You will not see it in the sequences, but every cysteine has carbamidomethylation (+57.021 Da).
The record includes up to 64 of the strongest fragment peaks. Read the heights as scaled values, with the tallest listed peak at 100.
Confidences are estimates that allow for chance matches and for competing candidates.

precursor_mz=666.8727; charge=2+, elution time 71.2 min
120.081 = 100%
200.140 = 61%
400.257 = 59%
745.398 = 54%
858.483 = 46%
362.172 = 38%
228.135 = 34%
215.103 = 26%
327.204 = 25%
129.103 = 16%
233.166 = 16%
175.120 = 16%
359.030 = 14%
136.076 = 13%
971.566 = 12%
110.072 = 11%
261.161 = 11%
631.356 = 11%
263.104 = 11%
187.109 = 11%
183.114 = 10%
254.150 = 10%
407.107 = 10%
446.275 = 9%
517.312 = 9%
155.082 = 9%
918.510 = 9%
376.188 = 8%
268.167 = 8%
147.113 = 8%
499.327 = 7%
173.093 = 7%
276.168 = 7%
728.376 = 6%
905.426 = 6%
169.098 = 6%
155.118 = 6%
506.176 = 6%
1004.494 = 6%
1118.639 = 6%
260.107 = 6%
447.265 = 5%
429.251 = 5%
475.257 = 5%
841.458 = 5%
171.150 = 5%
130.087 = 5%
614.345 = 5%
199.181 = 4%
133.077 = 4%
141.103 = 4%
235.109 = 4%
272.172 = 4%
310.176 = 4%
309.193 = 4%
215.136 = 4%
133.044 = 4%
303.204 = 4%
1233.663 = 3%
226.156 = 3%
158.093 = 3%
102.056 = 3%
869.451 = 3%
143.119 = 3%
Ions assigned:
y1+ +R	175.12
y2+ +T	276.17
y4+ +GI	446.28
y5+ +A	517.31
y6+ +N	631.36
y7+ +N	745.40
y8+ +I	858.48
y9+ +L	971.57
y10+ +F	1118.64
y11+ +D	1233.66
b2+ +VD	215.10
b3+ +F	362.17
b4+ +L	475.26
y1-NH3+	158.09
y4-NH3+	429.25
y7-NH3+	728.38
y8-NH3+	841.46
b8-H2O+	869.45
a2+	187.11
a4+	447.27
int(FL-CO)	233.17
int(DF-CO)	235.11
int(FL)	261.16
int(DF)	263.10
int(DFL)	376.19
immonium F	120.08
Match: VDFLINNAGITR
Confidence in the match: 99%
Bonds covered: 10 of 11 | Precursor neutral mass: 1331.731 Da | Order not fixed by the main ion series: G9-I10
Likely interfering peptide: NLVVCMDVPGVK [z=2] - y1+ 147.11, b2+ 228.14, y3+ 303.20, b3+ 327.20, y4+ 400.26, y5+ 499.33, y8+ 905.43, y9+ 1004.49

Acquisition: Organisms in this study: Candidatus Kuenenia stuttgartensis and Candidatus Brocadia sapporoensis. The sample: material: enrichment culture biomass. enzyme=trypsin. The instrument was Q Exactive, and the fragmentation method was HCD.